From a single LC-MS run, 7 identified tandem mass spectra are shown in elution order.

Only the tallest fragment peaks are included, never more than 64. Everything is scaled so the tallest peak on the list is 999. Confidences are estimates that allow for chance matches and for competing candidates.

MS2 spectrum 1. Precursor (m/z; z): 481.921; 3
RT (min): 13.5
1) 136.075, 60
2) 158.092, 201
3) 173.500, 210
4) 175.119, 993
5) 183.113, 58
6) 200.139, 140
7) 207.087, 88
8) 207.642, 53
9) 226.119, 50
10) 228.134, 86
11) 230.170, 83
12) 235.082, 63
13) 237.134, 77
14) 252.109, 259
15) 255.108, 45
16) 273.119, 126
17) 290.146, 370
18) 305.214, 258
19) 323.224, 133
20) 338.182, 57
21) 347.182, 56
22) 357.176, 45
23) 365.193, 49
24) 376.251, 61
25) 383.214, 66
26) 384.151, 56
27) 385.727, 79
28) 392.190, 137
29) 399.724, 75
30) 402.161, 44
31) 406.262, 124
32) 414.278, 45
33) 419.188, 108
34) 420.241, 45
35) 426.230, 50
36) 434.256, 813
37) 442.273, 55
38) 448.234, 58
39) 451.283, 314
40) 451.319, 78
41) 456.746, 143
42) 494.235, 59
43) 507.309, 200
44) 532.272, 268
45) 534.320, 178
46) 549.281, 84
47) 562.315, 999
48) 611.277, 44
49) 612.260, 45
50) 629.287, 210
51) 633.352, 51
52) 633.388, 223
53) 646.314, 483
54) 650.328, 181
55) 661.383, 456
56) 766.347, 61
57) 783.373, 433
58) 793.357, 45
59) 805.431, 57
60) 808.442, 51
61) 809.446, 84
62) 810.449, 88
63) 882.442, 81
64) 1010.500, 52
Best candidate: (+304.21)-EQVHNLEDR (confident, 99%)
Mods: a TMTpro tag on the N-terminus
Theoretical neutral mass: 1442.7438 Da
Intensity explained: 74%
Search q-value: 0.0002
Order not fixed by the main ion series: none
Fragment assignments: y1 at 175.119, y2 at 290.146, y3 at 419.188, y4 at 532.272, y5 at 646.314, y6 at 783.373, y6^2 at 392.190, y7 at 882.442, y8 at 1010.500, b1 at 434.256, b2 at 562.315, b3 at 661.383, b4^2 at 399.724, b5^2 at 456.746, y1-NH3 at 158.092, y2-NH3 at 273.119, y3-NH3 at 402.161, y5-NH3 at 629.287, y6-NH3 at 766.347, b5-NH3^2 at 448.234, a1 at 406.262, a2 at 534.320, a3 at 633.388, QV-CO internal at 200.139, QV internal at 228.134, VH internal at 237.134, HN internal at 252.109, NLE internal at 357.176, QVH internal at 365.193, HNLE internal at 494.235, tag ion at 305.214

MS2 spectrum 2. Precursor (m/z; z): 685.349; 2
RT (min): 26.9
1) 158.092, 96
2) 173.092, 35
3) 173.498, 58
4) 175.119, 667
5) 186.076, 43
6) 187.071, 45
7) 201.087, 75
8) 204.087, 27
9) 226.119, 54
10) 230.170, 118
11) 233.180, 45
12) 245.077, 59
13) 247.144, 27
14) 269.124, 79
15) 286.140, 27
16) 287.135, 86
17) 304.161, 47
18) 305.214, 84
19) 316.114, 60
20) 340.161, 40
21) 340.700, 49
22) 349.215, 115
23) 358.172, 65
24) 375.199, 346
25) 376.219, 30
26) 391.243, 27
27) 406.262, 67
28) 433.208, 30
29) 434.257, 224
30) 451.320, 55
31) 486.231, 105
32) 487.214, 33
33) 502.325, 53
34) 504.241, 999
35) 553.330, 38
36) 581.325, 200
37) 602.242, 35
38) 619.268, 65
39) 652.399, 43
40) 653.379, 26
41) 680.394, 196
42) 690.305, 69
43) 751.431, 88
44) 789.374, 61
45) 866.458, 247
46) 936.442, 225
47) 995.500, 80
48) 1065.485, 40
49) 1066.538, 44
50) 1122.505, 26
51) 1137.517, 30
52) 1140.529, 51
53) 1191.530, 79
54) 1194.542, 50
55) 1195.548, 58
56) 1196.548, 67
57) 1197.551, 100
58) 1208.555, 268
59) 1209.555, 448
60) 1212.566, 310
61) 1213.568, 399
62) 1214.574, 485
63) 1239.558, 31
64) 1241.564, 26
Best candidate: (+304.21)-EFVADEAER (confident, 99%)
Mods: a TMTpro tag on the N-terminus
Theoretical neutral mass: 1368.6846 Da
Intensity explained: 58%
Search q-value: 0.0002
Order not fixed by the main ion series: none
Fragment assignments: y1 at 175.119, y2 at 304.161, y3 at 375.199, y4 at 504.241, y5 at 619.268, y6 at 690.305, y7 at 789.374, y8 at 936.442, b1 at 434.257, b2 at 581.325, b3 at 680.394, b4 at 751.431, b5 at 866.458, b6 at 995.500, b7 at 1066.538, y1-NH3 at 158.092, y2-NH3 at 287.135, y3-NH3 at 358.172, y4-H2O at 486.231, y4-NH3 at 487.214, y5-NH3 at 602.242, a1 at 406.262, a2 at 553.330, a3 at 652.399, EA-CO internal at 173.092, AD internal at 187.071, EA internal at 201.087, DE internal at 245.077, FV internal at 247.144, VAD internal at 286.140, ADE internal at 316.114, FVAD internal at 433.208, tag ion at 305.214

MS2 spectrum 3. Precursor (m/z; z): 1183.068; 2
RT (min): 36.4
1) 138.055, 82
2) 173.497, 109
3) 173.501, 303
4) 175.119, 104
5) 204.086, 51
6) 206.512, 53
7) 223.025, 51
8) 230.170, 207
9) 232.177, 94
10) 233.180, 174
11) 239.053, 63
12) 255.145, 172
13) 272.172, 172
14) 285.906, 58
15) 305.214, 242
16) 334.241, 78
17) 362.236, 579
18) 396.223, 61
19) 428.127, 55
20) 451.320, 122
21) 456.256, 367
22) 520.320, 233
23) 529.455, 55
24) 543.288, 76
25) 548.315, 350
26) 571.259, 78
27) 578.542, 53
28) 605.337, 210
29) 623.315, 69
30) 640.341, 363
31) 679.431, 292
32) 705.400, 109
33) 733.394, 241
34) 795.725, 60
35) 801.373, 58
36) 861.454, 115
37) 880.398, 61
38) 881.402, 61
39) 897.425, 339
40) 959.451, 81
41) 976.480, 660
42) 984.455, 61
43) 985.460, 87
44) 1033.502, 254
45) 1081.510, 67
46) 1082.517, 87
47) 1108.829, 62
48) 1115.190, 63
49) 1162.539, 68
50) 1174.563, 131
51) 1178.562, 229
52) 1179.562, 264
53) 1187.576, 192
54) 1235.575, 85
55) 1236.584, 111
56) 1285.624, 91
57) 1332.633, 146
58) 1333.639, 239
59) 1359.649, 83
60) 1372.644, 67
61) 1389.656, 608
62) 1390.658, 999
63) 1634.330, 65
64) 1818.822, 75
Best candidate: (+304.21)-GWGQQDGPGPPSPC(+57.02)PSPSPR (confident, 99%)
Mods: a TMTpro tag on the N-terminus and carbamidomethylation on C14
Theoretical neutral mass: 2364.1242 Da
Intensity explained: 73%
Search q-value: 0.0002
Order not fixed by the main ion series: P13-C14, P17-S18
Fragment assignments: y1 at 175.119, y2 at 272.172, y4 at 456.256, y5 at 543.288, y6 at 640.341, y8 at 897.425, y9 at 984.455, y10 at 1081.510, y11 at 1178.562, y12 at 1235.575, y13 at 1332.633, y14 at 1389.656, b1 at 362.236, b2 at 548.315, b3 at 605.337, b4 at 733.394, b5 at 861.454, b6 at 976.480, b7 at 1033.502, b9 at 1187.576, y2-NH3 at 255.145, y6-NH3 at 623.315, y8-NH3 at 880.398, b6-NH3 at 959.451, a1 at 334.241, a2 at 520.320, a4 at 705.400, precursor-NH3^2 at 1174.563, tag ion at 305.214, y8-NH3 13C at 881.402, y10 13C at 1082.517, y11 13C at 1179.562, y12 13C at 1236.584, y14 13C at 1390.658

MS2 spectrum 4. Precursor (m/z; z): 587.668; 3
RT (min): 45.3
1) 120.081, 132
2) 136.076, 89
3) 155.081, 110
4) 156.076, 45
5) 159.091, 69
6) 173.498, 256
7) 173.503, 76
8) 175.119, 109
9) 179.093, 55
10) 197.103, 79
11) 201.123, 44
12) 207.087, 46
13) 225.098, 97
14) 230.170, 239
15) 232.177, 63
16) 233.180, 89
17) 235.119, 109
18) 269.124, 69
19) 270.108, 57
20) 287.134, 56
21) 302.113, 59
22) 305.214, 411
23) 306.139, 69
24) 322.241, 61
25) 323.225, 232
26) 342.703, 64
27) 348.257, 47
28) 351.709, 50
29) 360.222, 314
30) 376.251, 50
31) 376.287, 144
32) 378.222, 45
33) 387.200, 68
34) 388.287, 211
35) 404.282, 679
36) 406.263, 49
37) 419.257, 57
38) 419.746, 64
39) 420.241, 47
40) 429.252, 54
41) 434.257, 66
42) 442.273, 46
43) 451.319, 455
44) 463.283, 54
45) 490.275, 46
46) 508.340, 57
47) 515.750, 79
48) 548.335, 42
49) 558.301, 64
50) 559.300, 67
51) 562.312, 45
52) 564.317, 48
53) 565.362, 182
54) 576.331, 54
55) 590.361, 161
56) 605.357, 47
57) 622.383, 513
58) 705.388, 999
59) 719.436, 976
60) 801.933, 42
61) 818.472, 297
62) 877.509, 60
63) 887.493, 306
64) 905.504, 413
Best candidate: (+304.21)-VWDISHPGNK(+304.21) (confident, 99%)
Mods: a TMTpro tag on the N-terminus and a TMTpro tag on K10
Theoretical neutral mass: 1759.9866 Da
Intensity explained: 69%
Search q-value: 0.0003
Order not fixed by the main ion series: none
Fragment assignments: y1 at 451.319, y2 at 565.362, y3 at 622.383, y4 at 719.436, y4^2 at 360.222, b1 at 404.282, b2 at 590.361, b3 at 705.388, b4 at 818.472, b5 at 905.504, y2-NH3 at 548.335, y3-NH3 at 605.357, y4-NH3^2 at 351.709, y5-NH3^2 at 420.241, b5-H2O at 887.493, a1 at 376.287, a5 at 877.509, PG internal at 155.081, SH-CO internal at 197.103, IS internal at 201.123, SH-H2O internal at 207.087, SH internal at 225.098, HP internal at 235.119, PGN internal at 269.124, WD internal at 302.113, imm. W at 159.091, tag ion at 305.214

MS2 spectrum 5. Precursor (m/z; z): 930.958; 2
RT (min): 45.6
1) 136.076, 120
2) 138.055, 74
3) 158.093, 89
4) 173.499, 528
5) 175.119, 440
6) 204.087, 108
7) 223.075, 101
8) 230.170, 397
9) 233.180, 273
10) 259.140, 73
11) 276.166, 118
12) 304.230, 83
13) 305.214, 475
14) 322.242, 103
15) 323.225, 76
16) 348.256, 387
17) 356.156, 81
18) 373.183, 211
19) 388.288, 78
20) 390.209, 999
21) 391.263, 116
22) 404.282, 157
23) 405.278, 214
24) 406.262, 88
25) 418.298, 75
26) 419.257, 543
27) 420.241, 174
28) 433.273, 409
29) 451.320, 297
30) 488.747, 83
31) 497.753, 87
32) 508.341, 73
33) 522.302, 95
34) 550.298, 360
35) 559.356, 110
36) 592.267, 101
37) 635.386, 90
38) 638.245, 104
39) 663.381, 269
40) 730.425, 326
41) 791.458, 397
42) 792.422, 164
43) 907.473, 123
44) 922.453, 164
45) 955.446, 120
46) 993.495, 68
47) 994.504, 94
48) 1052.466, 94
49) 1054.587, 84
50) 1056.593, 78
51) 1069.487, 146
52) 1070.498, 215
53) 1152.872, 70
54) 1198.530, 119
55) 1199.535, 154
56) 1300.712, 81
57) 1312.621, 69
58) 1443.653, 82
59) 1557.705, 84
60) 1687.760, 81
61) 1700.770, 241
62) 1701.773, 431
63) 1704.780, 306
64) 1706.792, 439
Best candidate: (+304.21)-NMIENSYLSDNTR (confident, 99%)
Mods: a TMTpro tag on the N-terminus
Theoretical neutral mass: 1859.9008 Da
Intensity explained: 40%
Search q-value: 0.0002
Order not fixed by the main ion series: Y7-L8, S9-D10
Fragment assignments: y1 at 175.119, y2 at 276.166, y3 at 390.209, y5 at 592.267, y8 at 955.446, y9 at 1069.487, y10 at 1198.530, b1 at 419.257, b2 at 550.298, b3 at 663.381, b4 at 792.422, b6 at 993.495, y1-NH3 at 158.093, y2-NH3 at 259.140, y3-NH3 at 373.183, y9-NH3 at 1052.466, a1 at 391.263, a2 at 522.302, a3 at 635.386, imm. Y at 136.076, tag ion at 305.214, y10 13C at 1199.535

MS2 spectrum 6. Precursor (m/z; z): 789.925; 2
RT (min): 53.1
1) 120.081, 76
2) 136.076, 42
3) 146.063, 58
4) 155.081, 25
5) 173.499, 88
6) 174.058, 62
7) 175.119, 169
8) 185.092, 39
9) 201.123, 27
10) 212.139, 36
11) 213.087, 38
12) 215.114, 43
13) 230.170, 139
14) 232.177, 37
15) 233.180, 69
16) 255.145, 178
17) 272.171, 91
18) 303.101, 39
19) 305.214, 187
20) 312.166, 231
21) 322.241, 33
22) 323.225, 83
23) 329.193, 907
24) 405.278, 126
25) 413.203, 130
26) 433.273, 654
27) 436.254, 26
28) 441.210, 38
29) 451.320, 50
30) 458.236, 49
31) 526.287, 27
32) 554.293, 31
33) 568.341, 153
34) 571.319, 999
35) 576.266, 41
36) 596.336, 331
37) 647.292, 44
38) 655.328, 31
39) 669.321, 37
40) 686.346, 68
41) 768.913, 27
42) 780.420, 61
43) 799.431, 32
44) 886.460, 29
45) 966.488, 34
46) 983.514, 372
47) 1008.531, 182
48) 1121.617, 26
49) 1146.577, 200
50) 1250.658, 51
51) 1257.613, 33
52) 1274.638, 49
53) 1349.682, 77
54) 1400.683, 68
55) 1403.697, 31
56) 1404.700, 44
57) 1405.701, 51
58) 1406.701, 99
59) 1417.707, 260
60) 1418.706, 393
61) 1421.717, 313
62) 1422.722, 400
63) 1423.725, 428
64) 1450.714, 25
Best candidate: (+304.21)-QYPSLDLEGPR (confident, 99%)
Mods: a TMTpro tag on the N-terminus
Theoretical neutral mass: 1577.8374 Da
Intensity explained: 63%
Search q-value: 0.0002
Order not fixed by the main ion series: none
Fragment assignments: y1 at 175.119, y2 at 272.171, y3 at 329.193, y4 at 458.236, y5 at 571.319, y6 at 686.346, y7 at 799.431, y8 at 886.460, y9 at 983.514, y10 at 1146.577, b1 at 433.273, b2 at 596.336, b4 at 780.420, b6 at 1008.531, b7 at 1121.617, b8 at 1250.658, y2-NH3 at 255.145, y3-NH3 at 312.166, y4-NH3 at 441.210, y5-NH3 at 554.293, y6-NH3 at 669.321, y9-NH3 at 966.488, a1 at 405.278, a2 at 568.341, GP internal at 155.081, PS internal at 185.092, SL internal at 201.123, PSLD internal at 413.203, PSLDL internal at 526.287, PSLDLE internal at 655.328, imm. Y at 136.076, tag ion at 305.214

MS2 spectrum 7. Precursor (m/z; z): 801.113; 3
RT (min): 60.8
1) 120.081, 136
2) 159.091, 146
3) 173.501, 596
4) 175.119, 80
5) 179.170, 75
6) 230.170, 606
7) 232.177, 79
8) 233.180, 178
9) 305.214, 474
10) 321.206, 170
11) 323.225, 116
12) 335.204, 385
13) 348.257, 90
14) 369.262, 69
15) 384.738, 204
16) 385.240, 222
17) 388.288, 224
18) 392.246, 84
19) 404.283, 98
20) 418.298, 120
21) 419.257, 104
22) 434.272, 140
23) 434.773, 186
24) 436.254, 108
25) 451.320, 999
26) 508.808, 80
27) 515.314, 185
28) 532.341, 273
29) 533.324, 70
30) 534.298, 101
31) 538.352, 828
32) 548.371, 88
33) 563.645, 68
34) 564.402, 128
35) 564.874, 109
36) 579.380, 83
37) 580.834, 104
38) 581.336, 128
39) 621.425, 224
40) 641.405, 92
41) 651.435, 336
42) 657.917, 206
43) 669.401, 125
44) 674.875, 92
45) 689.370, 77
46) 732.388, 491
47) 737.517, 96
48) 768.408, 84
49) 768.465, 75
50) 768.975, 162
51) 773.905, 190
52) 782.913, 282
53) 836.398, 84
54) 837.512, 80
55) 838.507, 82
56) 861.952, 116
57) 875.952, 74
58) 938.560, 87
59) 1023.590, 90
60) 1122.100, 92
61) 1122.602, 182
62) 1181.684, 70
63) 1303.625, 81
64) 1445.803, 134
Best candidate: (+304.21)-K(+304.21)YEMTSDTWISK(+304.21) (confident, 99%)
Mods: a TMTpro tag on the N-terminus, a TMTpro tag on K1 and a TMTpro tag on K12
Theoretical neutral mass: 2400.3181 Da
Intensity explained: 42%
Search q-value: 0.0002
Order not fixed by the main ion series: Y2-E3, T5-S6
Fragment assignments: y1 at 451.320, y2 at 538.352, y3 at 651.435, y4 at 837.512, y4^2 at 419.257, y5 at 938.560, b1 at 737.517, b1^2 at 369.262, b3^2 at 515.314, b4^2 at 580.834, b6^2 at 674.875, b7^2 at 732.388, b8^2 at 782.913, b9^2 at 875.952, y7-H2O at 1122.602, b8-H2O^2 at 773.905, imm. W at 159.091, tag ion at 305.214, b4^2 13C at 581.336

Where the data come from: The specimen is from Rattus norvegicus. Experimental condition: material: whole brain. Proteolysis was carried out with trypsin. Peptides were fragmented with HCD and the spectra were recorded on Orbitrap Fusion.